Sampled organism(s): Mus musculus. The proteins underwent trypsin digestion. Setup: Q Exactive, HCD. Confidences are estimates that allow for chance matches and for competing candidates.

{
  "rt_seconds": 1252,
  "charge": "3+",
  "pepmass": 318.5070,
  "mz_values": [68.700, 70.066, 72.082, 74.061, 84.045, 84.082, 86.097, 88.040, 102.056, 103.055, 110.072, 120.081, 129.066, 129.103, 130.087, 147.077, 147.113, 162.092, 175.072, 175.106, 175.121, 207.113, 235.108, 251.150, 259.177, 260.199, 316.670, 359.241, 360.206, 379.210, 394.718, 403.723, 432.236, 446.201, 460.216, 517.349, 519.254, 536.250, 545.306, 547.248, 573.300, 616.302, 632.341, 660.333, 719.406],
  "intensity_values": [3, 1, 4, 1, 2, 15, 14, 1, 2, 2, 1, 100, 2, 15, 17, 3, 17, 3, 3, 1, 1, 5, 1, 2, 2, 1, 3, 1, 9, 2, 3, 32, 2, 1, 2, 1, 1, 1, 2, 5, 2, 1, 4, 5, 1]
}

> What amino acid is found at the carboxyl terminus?
K = lysine.

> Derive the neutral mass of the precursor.
From (m/z − 1.00728) × 3 we get 952.499 Da.

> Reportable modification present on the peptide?
No.

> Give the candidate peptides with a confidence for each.
FSSDRTIK (confidence 99%)

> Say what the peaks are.
120.081	imm F
403.723	y(7)^2
147.113	y(1)
130.087	y(1)-NH3
129.103	y(1)-H2O
84.082	imm K-NH3
86.097	imm L/I
360.206	y(6)^2
207.113	a(2)
147.077	internal SS-CO
175.072	internal SS
394.718	y(7)-H2O^2
259.177	y(4)^2
460.216	internal SDRT
517.349	y(4)
719.406	y(6)
74.061	y(1)^2
446.201	internal SSDR
235.108	b(2)
260.199	y(2)
88.040	imm D